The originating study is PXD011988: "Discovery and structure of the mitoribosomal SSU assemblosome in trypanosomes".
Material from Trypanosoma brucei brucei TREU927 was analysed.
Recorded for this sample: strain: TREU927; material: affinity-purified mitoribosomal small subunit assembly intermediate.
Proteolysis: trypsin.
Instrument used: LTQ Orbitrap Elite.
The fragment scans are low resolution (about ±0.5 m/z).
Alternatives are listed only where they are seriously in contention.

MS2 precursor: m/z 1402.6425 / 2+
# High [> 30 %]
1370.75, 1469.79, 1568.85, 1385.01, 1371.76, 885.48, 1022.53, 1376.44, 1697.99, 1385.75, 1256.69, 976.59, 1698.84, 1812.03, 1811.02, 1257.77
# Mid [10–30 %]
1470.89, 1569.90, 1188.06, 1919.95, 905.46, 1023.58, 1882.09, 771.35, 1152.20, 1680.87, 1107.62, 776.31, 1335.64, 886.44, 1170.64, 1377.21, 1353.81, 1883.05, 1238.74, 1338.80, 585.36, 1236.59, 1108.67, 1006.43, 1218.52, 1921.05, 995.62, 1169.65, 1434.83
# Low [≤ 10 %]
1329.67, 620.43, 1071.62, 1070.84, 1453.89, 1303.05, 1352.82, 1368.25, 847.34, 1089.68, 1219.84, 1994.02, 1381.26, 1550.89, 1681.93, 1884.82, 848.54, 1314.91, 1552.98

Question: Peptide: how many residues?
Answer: Residues: 24.

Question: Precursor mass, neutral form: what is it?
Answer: By the relation M = (m/z − 1.00728) × 2, M is 2803.270 Da.

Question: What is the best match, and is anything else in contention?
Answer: EATEAYEEALEVVNSFHNWGESHR (0.90)

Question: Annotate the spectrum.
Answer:
585.36: y5
771.35: y6
885.48: y7
886.44: y7 iso1
905.46: b8-H2O
976.59: b9-H2O
1006.43: y17++
1022.53: y8
1023.58: y8 iso1
1070.84: y18++
1089.68: b10-H2O
1107.62: b10
1108.67: b10 iso1
1152.20: y19++
1169.65: y9
1218.52: b11-H2O
1236.59: b11
1256.69: y10
1257.77: y10 iso1
1335.64: b12
1370.75: y11
1371.76: y11 iso1
1434.83: b13
1469.79: y12
1470.89: y12 iso1
1550.89: y13-H2O
1568.85: y13
1569.90: y13 iso1
1680.87: y14-NH3
1681.93: y14-NH3 iso1
1697.99: y14
1698.84: y14 iso1
1811.02: y15
1812.03: y15 iso1
1882.09: y16
1883.05: y16 iso1
1919.95: b17
1921.05: b17 iso1
1994.02: y17-NH3

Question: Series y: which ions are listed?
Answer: y5, y6, y7, y8, y9, y10, y11, y12, y13, y14, y15, y16, y17, y18 and y19.

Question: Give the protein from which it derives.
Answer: Tetratricopeptide repeat (Tb06.4F7.470, Q585Z1), residues 228 to 251.

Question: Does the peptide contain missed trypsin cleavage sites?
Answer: None were missed.

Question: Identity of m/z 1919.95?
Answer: The annotation at m/z 1919.95 is b17, which stands for the first 17 residues (EATEAYEEALEVVNSFH), charge 1+.